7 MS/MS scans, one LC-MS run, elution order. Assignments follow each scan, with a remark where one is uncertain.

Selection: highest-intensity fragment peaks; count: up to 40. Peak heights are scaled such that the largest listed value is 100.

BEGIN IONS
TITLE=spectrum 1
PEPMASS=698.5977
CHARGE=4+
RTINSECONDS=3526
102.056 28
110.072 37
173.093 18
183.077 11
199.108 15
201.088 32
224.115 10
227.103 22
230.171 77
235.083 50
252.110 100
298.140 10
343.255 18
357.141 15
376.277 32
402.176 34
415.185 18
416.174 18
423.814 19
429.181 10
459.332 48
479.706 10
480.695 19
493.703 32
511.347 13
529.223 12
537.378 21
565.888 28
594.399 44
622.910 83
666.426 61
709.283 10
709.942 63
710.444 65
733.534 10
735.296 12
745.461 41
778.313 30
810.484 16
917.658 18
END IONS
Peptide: [TMT6plex]-IYK[TMT6plex]LC[Carbamidomethyl]NINPC[Carbamidomethyl]PENS[Phospho]LDFR, probability 20% / [TMT6plex]-QS[Phospho]VGRHGSLSADDSTPDTSPGVRR, probability 10% / [TMT6plex]-IY[Phospho]K[TMT6plex]LC[Carbamidomethyl]NINPC[Carbamidomethyl]PENSLDFR, probability 5% / something unlisted, probability 65%
Peak labels (best match): 416.17 [y6^2]; 480.70 [y7^2]; 529.22 [y8^2]; 343.26 [b1]; 102.06 [immonium E]; 230.17 [intact tag]

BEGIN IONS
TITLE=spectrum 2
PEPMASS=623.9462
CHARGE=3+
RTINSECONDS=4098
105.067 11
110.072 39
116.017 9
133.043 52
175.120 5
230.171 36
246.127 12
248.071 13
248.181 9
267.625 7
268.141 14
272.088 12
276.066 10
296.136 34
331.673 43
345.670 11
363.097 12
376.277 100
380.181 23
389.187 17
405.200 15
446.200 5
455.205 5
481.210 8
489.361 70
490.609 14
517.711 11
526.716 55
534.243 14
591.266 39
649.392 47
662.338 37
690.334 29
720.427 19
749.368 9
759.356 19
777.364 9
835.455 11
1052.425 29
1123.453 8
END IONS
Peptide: [Acetyl]-S[Phospho]RHEGVSC[Carbamidomethyl]DAC[Carbamidomethyl]LK[TMT6plex], probability 99%
Peak labels: 376.28 [y1]; 489.36 [y2]; 649.39 [y3]; 720.43 [y4]; 835.46 [y5]; 268.14 [b2-H3PO4]; 405.20 [b3-H3PO4]; 534.24 [b4-H3PO4]; 267.63 [b4-H3PO4^2]; 591.27 [b5-H3PO4]; 296.14 [b5-H3PO4^2]; 690.33 [b6-H3PO4]; 345.67 [b6-H3PO4^2]; 777.36 [b7-H3PO4]; 389.19 [b7-H3PO4^2]; 1052.43 [b9-H3PO4]; 526.72 [b9-H3PO4^2]; 1123.45 [b10-H3PO4]; 248.07 [int(SC[Carbamidomethyl])]; 276.07 [int(C[Carbamidomethyl]D)]; 363.10 [int(SC[Carbamidomethyl]D)]; 110.07 [immonium H]; 133.04 [immonium C(cam)]; 230.17 [intact tag]

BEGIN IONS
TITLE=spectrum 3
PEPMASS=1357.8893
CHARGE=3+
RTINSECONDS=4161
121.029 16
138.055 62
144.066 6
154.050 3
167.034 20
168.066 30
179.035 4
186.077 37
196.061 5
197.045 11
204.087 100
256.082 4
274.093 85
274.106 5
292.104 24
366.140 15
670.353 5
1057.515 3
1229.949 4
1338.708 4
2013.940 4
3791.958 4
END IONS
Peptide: unidentified

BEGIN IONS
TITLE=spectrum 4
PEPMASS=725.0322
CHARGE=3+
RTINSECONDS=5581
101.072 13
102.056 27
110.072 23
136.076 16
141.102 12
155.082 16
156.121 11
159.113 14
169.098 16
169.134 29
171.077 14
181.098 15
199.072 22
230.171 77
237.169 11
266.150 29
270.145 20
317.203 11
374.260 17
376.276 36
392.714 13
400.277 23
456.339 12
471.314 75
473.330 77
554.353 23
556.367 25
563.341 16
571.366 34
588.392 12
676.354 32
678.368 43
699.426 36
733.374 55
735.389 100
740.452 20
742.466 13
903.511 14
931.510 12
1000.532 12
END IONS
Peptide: not identified

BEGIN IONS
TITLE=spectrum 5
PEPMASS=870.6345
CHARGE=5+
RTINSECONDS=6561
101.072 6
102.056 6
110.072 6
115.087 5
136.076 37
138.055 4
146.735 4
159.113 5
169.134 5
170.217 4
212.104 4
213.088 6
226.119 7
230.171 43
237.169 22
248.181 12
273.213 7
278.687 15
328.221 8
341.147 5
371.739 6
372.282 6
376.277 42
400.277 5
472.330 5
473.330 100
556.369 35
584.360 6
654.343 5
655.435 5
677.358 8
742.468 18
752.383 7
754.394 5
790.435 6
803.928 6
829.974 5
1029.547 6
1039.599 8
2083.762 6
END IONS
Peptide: none found

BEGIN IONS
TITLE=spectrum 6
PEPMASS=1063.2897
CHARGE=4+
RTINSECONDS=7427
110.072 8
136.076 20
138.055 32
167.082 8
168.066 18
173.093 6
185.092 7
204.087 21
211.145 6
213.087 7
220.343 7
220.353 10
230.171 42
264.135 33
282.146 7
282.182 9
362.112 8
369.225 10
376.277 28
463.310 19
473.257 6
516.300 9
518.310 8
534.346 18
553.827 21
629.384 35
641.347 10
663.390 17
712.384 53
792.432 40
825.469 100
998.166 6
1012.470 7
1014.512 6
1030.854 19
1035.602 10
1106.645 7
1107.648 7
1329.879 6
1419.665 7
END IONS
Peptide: no confident match

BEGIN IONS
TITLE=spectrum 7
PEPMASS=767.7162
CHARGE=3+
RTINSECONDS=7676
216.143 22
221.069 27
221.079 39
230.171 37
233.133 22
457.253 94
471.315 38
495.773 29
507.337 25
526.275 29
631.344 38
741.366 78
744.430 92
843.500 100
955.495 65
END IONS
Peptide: [TMT6plex]-VQVQDNEGC[Carbamidomethyl]SVEAT[Phospho]VK[TMT6plex], probability 30% / [TMT6plex]-VQVQDNEGC[Carbamidomethyl]S[Phospho]VEATVK[TMT6plex], probability 5% / something unlisted, probability 65%
These differ only in where the modification sits.
Peak labels (best match): 955.50 [y6]; 230.17 [intact tag]

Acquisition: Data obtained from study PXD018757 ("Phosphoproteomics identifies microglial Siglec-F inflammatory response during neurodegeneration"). Organism(s): Mus musculus. Proteins were digested with trypsin. How were the ions fragmented? By HCD.